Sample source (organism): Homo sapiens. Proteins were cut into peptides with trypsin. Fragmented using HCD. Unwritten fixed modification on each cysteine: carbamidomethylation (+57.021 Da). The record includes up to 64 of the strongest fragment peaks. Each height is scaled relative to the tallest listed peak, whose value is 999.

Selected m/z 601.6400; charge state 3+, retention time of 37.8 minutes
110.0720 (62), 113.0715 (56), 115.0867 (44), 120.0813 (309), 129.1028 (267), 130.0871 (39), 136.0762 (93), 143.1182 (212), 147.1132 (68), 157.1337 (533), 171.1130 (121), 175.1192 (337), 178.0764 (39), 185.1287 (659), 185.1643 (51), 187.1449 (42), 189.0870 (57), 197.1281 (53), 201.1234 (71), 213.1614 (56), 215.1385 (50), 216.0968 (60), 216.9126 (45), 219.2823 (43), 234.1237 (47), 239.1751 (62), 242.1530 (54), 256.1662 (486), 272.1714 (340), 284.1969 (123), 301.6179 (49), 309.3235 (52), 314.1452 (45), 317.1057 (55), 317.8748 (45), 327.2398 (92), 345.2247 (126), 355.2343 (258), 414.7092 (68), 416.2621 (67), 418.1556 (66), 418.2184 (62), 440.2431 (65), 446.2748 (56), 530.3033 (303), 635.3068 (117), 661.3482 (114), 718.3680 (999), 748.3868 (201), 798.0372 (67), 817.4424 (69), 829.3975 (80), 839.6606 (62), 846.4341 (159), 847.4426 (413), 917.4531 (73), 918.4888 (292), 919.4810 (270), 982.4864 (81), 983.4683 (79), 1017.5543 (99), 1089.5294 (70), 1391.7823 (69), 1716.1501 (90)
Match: AIAVLTSGGDAQGMNAAVR with an M+1 precursor, probability 85% / AIAVLTSGGDAQ(deam)GMNAAVR, probability 5%
The extra dalton could be deamidation or an isotope peak.
Modifications: none; Formula: C74H128N24O26S; Share of listed intensity explained: 58%; Backbone bonds with an ion: 10 of 18; Species: Homo sapiens
Interpreted peaks for the first candidate: y7 (718.3680); b2 (185.1287); a2 (157.1337); b3 (256.1662); y8 isotope (847.4426); y1 (175.1192); y5 (530.3033); b4 (355.2343); int. AV-28 (143.1182); y8 (846.4341); y3 (345.2247); int. IAV (284.1969); int. AV (171.1130); y6 (661.3482); a4 (327.2398); y8-17 (829.3975); y4 (416.2621); int. TS (189.0870); int. VL (213.1614); int. LT-18 (197.1281); int. VL-28 (185.1643); int. LT (215.1385); int. LT-28 (187.1449)